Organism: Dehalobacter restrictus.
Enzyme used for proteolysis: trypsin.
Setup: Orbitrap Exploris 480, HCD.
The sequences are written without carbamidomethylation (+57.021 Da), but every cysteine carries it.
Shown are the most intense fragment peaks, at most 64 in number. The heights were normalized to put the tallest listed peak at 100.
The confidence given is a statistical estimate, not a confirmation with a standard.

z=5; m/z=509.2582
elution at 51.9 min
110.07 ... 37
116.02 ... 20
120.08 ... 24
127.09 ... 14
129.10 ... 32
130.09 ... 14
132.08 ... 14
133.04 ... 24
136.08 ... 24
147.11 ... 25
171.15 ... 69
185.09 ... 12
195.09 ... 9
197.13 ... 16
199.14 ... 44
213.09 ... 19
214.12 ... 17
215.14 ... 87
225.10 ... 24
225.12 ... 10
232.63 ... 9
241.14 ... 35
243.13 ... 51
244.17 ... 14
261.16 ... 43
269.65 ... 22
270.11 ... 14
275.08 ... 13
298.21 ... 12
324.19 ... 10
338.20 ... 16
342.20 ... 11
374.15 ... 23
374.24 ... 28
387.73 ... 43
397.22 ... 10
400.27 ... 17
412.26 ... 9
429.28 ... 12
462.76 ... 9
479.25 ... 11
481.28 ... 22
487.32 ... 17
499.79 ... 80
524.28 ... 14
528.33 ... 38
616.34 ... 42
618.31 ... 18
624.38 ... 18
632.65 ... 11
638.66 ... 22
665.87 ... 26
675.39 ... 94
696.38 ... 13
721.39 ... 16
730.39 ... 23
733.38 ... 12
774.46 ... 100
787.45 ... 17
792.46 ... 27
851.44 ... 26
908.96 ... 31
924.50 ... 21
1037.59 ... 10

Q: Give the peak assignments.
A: 147.11 -> y1; 261.16 -> y3; 374.24 -> y4; 487.32 -> y5; 244.17 -> y5 2+; 624.38 -> y6; 787.45 -> y7; 924.50 -> y8; 462.76 -> y8 2+; 1037.59 -> y9; 616.34 -> y11 2+; 665.87 -> y12 2+; 730.39 -> y13 2+; 851.44 -> y16 2+; 908.96 -> y17 2+; 638.66 -> y18 3+; 199.14 -> b2; 298.21 -> b3; 412.26 -> b4; 129.10 -> y1-H2O; 130.09 -> y1-NH3; 721.39 -> y13-H2O 2+; 171.15 -> a2; 270.11 -> int(GPD); 110.07 -> imm H; 133.04 -> imm C(cam); 136.08 -> imm Y

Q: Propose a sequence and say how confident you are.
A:
1. VVVNCGPDGGQEVGHLHYHLIGGK - 99%

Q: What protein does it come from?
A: HIT domain-containing protein (GQ588_03280, A0A857DG03), residues 84 to 107.

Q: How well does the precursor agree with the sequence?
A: Calculated m/z: 509.2582; error: 0.0 ppm.

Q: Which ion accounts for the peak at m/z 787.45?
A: m/z 787.45 is labelled y7, which refers to the last 7 residues (YHLIGGK), charge 1+.